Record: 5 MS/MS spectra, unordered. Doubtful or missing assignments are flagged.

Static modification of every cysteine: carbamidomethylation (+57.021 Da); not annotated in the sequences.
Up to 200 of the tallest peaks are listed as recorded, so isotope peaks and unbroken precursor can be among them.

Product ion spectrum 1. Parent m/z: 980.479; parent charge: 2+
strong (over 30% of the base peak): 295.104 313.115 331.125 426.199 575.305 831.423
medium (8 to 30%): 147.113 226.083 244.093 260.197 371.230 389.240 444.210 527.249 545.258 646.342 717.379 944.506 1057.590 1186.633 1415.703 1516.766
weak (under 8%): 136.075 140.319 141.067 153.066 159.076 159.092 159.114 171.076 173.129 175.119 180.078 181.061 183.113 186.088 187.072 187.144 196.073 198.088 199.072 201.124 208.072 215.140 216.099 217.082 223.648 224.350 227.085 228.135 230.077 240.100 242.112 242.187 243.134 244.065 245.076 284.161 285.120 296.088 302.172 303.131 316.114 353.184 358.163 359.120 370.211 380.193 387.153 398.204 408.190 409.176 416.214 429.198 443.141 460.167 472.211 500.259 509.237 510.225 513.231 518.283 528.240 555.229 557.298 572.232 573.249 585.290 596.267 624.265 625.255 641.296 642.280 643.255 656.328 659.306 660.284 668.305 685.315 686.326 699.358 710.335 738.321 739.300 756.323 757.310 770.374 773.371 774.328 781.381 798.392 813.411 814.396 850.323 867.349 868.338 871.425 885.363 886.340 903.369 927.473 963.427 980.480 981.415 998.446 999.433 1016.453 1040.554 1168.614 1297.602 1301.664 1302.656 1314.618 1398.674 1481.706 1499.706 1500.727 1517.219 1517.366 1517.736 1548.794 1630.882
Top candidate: (fo)-SQSLTNDELLNAAGEELK
Confidence: fairly high, 85%
Elemental formula: C81H134N22O34 | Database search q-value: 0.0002 | Protein: Uncharacterized protein (SMACR_05559, A0A8S8ZTV1)
Ions assigned:
* 313.12 = b_3-18
* 426.20 = b_4-18
* 575.31 = y_5
* 331.13 = b_3
* 831.42 = y_8
* 944.51 = y_9
* 646.34 = y_6
* 244.09 = b_2
* 717.38 = y_7
* 545.26 = b_5
* 226.08 = b_2-18
* 260.20 = y_2
* 1057.59 = y_10
* 444.21 = b_4
* 147.11 = y_1
* 1415.70 = y_13
* 389.24 = y_3
* 371.23 = y_3-18
* 1186.63 = y_11
* 527.25 = b_5-18
* 1516.77 = y_14
* 303.13 = a_3
* 215.14 = LT internal
* 316.11 = GEE internal
* 302.17 = SLT internal
* 216.10 = a_2
* 1301.66 = y_12
* 187.07 = GE internal
* 518.28 = y_4
* 173.13 = SL-28 internal
* 460.17 = TNDE internal
* 284.16 = SLT-18 internal
* 774.33 = b_7
* 903.37 = b_8
* 756.32 = b_7-18
* 886.34 = b_8-17
* 1398.67 = y_13-17
* 201.12 = SL internal
* 814.40 = y_8-17
* 429.20 = GEEL internal
* 1168.61 = y_11-18
* 1314.62 = b_12
* 885.36 = b_8-18
* 641.30 = b_6-18
* 416.21 = a_4
* 242.19 = y_2-18
* 358.16 = DEL internal
* 642.28 = b_6-17
* 245.08 = DE internal
* 387.15 = AGEE internal
* 359.12 = NDE internal
* 243.13 = EL internal
* 159.08 = GE-28 internal
* 557.30 = y_5-18
* 230.08 = ND internal
* 186.09 = NA internal
* 998.45 = b_9-18
* 927.47 = y_9-17
* 228.14 = LN internal
* 1016.45 = b_9
* 813.41 = y_8-18
* 370.21 = LNAA internal
* 999.43 = b_9-17
* 980.48 = prec^2
* 659.31 = b_6
* 183.11 = SL-18 internal
* 227.09 = b_2-18+i
* 217.08 = DE-28 internal
* 1297.60 = b_12-17
* 187.14 = LT-28 internal

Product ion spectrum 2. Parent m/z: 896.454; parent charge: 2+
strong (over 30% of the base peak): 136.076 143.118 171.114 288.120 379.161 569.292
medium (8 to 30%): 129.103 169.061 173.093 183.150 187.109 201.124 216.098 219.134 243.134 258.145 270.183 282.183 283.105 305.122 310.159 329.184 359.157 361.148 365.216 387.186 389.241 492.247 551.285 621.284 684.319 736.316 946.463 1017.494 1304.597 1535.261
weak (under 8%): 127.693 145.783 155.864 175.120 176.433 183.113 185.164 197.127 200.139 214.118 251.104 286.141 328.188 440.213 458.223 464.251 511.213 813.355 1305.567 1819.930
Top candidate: YSQIEDPLATADVLGIS
Confidence: high, 99%
Elemental formula: C79H126N18O29 | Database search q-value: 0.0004 | Protein: arginine--tRNA ligase (SMACR_08028, A0A8S8ZRE2)
Ions assigned:
* 136.08 = Y immonium
* 288.12 = TAD internal
* 379.16 = b_3
* 569.29 = PLATAD internal
* 282.18 = PLA internal
* 1304.60 = b_12
* 492.25 = b_4
* 1017.49 = b_9
* 219.13 = y_2
* 359.16 = ATAD internal
* 946.46 = b_8
* 361.15 = b_3-18
* 389.24 = y_4
* 621.28 = b_5
* 258.15 = y_3-18
* 270.18 = VLG internal
* 736.32 = b_6
* 201.12 = y_2-18
* 387.19 = TADV internal
* 329.18 = SQI internal
* 286.14 = ADV internal
* 251.10 = b_2
* 464.25 = a_4
* 328.19 = DVL internal
* 458.22 = SQIE internal

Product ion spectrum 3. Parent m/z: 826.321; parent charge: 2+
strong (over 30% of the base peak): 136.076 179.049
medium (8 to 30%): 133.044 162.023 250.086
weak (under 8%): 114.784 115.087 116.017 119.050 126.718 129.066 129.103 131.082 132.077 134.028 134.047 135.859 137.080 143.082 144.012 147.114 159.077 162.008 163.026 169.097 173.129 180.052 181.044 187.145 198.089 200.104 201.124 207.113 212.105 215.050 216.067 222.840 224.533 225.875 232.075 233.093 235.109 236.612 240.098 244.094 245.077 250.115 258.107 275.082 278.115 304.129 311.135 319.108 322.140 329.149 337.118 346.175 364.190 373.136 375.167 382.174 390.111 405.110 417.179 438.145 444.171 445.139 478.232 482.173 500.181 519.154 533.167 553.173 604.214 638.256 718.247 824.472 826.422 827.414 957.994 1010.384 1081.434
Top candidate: SLYNCDEQAAYSAC
Confidence: medium, 80%
Ions assigned:
* 179.05 = y_1
* 136.08 = Y immonium
* 250.09 = y_2
* 133.04 = C(cam) immonium
* 337.12 = y_3
* 173.13 = a_2
* 304.13 = AYS-18 internal
* 180.05 = y_1+i
* 201.12 = b_2
* 500.18 = y_4
* 278.12 = YN internal
* 131.08 = SA-28 internal
* 275.08 = NC internal
* 207.11 = AY-28 internal
* 137.08 = Y immonium+i
* 322.14 = AYS internal
* 159.08 = SA internal
* 235.11 = AY internal
* 390.11 = NCD internal
* 519.15 = NCDE internal
* 1010.38 = b_8
* 319.11 = y_3-18
* 311.14 = EQA-18 internal
* 373.14 = DEQ internal
* 553.17 = YNCD internal
* 405.11 = CDE internal
* 478.23 = b_4
* 329.15 = EQA internal
* 258.11 = EQ internal
* 1081.43 = b_9
* 245.08 = DE internal
* 638.26 = b_5
* 200.10 = QA internal
* 533.17 = CDEQ internal
* 134.05 = C(cam) immonium+i
* 364.19 = b_3
* 482.17 = y_4-18
* 438.15 = YNC internal
* 115.09 = AA-28 internal
* 346.18 = b_3-18
* 240.10 = EQ-18 internal
* 143.08 = AA internal
* 232.08 = y_2-18
* 444.17 = DEQA internal

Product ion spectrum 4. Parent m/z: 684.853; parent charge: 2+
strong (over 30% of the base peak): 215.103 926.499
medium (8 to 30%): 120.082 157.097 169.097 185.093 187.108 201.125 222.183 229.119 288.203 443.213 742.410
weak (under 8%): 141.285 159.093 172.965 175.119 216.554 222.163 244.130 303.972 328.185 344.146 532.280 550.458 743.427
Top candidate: VDLDPSPIDEIR
Confidence: high, 99%
Elemental formula: C59H97N15O22 | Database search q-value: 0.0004 | Protein: Tubulin alpha chain (SMACR_04628, A0A8S9A4Y9)
Ions assigned:
* 926.50 = y_8
* 215.10 = b_2
* 187.11 = a_2
* 185.09 = PS internal
* 229.12 = DL internal
* 742.41 = y_6
* 201.13 = DL-28 internal
* 443.21 = b_4
* 157.10 = PS-28 internal
* 288.20 = y_2
* 175.12 = y_1
* 344.15 = DLD internal
* 328.19 = b_3
* 532.28 = y_4

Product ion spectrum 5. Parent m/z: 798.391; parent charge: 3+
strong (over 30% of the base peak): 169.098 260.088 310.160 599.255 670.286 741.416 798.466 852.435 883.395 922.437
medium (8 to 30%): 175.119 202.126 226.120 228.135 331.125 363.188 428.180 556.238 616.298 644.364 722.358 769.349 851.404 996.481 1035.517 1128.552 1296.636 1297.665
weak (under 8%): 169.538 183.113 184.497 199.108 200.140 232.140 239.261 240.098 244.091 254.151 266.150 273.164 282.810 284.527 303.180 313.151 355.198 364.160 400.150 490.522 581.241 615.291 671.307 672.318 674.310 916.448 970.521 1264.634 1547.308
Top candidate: DEK(bio)AVNITPAGSDQPPALSEK
Confidence: fairly high, 90%
Elemental formula: C102H165N27O37S | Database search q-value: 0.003 | Protein: OPT oligopeptide transporter (SMACR_03063, A0A8S8ZU29)
Ions assigned:
* 741.42 = y_7
* 260.09 = GSD internal
* 599.26 = b_3
* 883.40 = b_6
* 852.44 = y_8-17
* 670.29 = b_4
* 363.19 = y_3
* 1296.64 = y_13
* 769.35 = b_5
* 226.12 = PAG internal
* 428.18 = SDQP internal
* 556.24 = PAGSDQ internal
* 331.13 = SDQ internal
* 1128.55 = y_11
* 644.36 = y_6
* 996.48 = b_7
* 266.15 = PPA internal
* 581.24 = b_3-18
* 313.15 = PAGS internal

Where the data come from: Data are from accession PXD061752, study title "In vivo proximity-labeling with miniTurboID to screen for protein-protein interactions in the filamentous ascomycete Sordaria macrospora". The biological source of the sample is Sordaria macrospora. enzyme=trypsin. For these measurements the instrument was Q Exactive HF. Fragment peaks have been charge-reduced to 1+ wherever their charge could be determined.